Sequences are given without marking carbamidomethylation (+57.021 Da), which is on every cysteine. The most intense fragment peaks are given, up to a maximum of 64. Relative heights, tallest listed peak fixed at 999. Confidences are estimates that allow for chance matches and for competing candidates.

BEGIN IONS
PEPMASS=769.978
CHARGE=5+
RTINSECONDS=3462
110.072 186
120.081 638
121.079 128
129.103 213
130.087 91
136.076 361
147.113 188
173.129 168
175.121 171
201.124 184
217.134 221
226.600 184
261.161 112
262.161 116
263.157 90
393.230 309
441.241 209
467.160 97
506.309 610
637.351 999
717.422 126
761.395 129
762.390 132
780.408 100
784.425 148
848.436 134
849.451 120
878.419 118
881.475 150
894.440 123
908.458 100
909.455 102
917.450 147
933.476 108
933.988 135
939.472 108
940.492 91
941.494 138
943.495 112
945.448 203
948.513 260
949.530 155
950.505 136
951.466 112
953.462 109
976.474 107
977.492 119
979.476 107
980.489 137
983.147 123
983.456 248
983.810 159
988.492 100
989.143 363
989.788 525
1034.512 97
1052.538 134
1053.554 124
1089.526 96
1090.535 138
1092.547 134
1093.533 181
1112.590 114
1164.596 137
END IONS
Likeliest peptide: VTLTM[+15.9949]KEEDDGKFDETTTQGVVHTATNPFMLAFR [40%]
Peak assignments:
110.07,immonium H
120.08,immonium F
173.13,a2
175.12,y1
201.12,b2
393.23,y3
441.24,y7++
506.31,y4
637.35,y5
784.43,y6
881.48,y7
917.45,b25+++
989.14,b27+++

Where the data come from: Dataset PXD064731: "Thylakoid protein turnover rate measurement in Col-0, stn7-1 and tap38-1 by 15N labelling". This sample is of Arabidopsis thaliana origin. The sample: strain: Col-0; genotype: wild type; treatment: 15N metabolic labelling. Digestion was done with trypsin. Mass spectrometer Orbitrap Exploris 240, fragmentation HCD.